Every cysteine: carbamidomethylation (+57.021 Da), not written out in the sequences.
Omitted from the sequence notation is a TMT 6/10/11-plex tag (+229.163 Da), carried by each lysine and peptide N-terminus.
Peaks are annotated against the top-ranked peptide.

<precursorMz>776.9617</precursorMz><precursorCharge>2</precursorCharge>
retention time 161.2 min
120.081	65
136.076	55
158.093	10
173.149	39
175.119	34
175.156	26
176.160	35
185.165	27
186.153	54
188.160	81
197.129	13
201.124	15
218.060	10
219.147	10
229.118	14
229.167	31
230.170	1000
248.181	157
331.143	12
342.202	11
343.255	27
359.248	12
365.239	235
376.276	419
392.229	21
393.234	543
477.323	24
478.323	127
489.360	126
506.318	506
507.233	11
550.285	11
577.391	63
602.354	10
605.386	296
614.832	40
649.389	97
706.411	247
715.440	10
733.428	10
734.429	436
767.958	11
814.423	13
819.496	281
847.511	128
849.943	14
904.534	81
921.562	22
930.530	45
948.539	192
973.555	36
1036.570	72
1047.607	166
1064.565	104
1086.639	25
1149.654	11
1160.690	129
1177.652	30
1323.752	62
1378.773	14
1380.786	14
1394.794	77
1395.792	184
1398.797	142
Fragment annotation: cleaved tag = 230.170; b1 = 393.234; b2 = 506.318; b4 = 734.429; y1 = 376.276; b3 = 605.386; y5 = 819.496; y4 = 706.411; a1 = 365.239; y6 = 948.539; y7 = 1047.607; y8 = 1160.690; b5 = 847.511; a2 = 478.323; y2 = 489.360; b7 = 1064.565; y3 = 649.389; b6 = 904.534; a7 = 1036.570; a3 = 577.391; imm(Y) = 136.076; y6-H2O = 930.530; b8 = 1177.652; int(VE-CO) = 201.124; int(VE) = 229.118; int(LGC) = 331.143; y1-NH3 = 359.248; a8 = 1149.654; int(LVE) = 342.202; precursor-H2O(2+) = 767.958; int(GC) = 218.060
Candidates, best first:
1. YLVELGCIK	confident, 99%
Chemical formula: C66[13C]8H123N13[15N]2O18S | Calculated monoisotopic mass: 1551.9100 Da | Backbone bonds with an ion: 8 of 8 | Precursor neutral mass: 1551.909 Da | Residues whose order the peaks leave open: none

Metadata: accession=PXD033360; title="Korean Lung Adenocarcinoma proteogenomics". The sample under study is from Homo sapiens. Recorded for this sample: material: lung tissue; clinical group: never-smoker lung adenocarcinoma without EGFR or ALK alteration; extract: tryptic peptides, high-pH reversed-phase fraction, global proteome; fraction: 19. Enzyme used for proteolysis: trypsin. The spectra come from Q Exactive, and fragmentation was by HCD.